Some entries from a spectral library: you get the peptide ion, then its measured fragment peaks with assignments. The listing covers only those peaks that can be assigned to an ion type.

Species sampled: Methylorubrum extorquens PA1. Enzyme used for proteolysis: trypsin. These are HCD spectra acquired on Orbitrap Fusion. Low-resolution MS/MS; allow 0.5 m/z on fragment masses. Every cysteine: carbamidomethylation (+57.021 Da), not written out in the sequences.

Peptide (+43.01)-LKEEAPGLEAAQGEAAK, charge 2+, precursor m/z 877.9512
1141.62 = 100 y12, 129.13 = 32 a1, 1142.61 = 25 y12 13C
1212.67 = 22 y13, 458.31 = 19 y5-NH3, 799.89 = 19 y16 2+
745.42 = 15 y8, 571.41 = 14 y12 2+, 1470.77 = 14 y15
1341.73 = 14 y14, 614.33 = 13 b5, 874.55 = 10 y9
597.31 = 10 b5-NH3, 596.28 = 10 b5-H2O, 396.22 = 9 b3-H2O
1213.73 = 8 y13 13C, 475.39 = 8 y5, 414.28 = 7 b3
285.14 = 7 b2, 674.35 = 7 y7, 543.36 = 7 b4
268.21 = 5 b2-NH3, 289.22 = 5 y3, 1123.63 = 4 y12-H2O
147.18 = 4 y1, 1452.84 = 4 y15-H2O, 1342.67 = 4 y14 13C
200.23 = 4 y2-H2O, 1471.82 = 4 y15 13C, 746.53 = 4 y8 13C
603.45 = 3 y6, 525.27 = 3 b4-H2O, 459.32 = 3 y5-NH3 13C
875.55 = 3 y9 13C, 881.56 = 3 b8
Match probability: 85%